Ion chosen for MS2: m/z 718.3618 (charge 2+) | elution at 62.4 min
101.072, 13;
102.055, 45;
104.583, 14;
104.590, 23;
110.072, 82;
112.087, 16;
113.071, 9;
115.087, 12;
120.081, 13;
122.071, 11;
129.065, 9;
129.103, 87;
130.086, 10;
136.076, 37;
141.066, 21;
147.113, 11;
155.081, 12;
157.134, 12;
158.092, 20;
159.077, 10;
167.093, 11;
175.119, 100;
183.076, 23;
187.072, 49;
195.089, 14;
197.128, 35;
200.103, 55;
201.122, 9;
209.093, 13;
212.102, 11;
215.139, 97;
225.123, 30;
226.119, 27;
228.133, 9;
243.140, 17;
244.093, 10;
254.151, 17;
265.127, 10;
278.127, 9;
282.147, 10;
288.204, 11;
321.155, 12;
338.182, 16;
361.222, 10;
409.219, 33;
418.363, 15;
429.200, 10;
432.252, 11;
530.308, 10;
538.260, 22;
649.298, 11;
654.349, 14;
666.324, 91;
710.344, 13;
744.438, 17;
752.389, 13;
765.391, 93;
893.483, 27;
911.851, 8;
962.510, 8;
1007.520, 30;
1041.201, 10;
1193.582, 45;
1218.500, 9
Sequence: ELGENKVQEAYR
Confidence in the match: very high
Molecular formula: C61H98N18O22; Monoisotopic mass: 1434.7103 Da; Precursor mass error: -0.9 ppm; Cleavages seen: 9 of 11; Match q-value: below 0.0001; Protein: Pyridoxal phosphate homeostasis protein (L490_2686, A0ABR4RE33); Location: 74-85; Species: Bordetella bronchiseptica; Order not fixed by the main ion series: E1-L2, G3-E4
Fragment annotation: 175.12 (y1+), 215.14 (a2+), 765.39 (y6+), 666.32 (y5+), 187.07 (internal-GE), 102.06 (a1+), 1193.58 (y10+), 136.08 (imm(Y)), 409.22 (y3+), 225.12 (b2-H2O+), 1007.52 (y8+), 893.48 (y7+), 538.26 (y4+), 158.09 (y1-NH3+), 112.09 (imm(R-NH3)), 338.18 (y2+), 752.39 (b7-H2O+), 101.07 (imm(Q)), 321.16 (y2-NH3+), 649.30 (y5-NH3+), 282.15 (b3-H2O+), 159.08 (internal-GE-CO), 429.20 (b4+), 244.09 (internal-EN), 228.13 (internal-VQ)

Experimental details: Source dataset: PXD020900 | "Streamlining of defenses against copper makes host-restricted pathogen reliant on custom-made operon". Origin (species): Bordetella bronchiseptica. Protease used: trypsin. Mass spectrometer used: Q Exactive.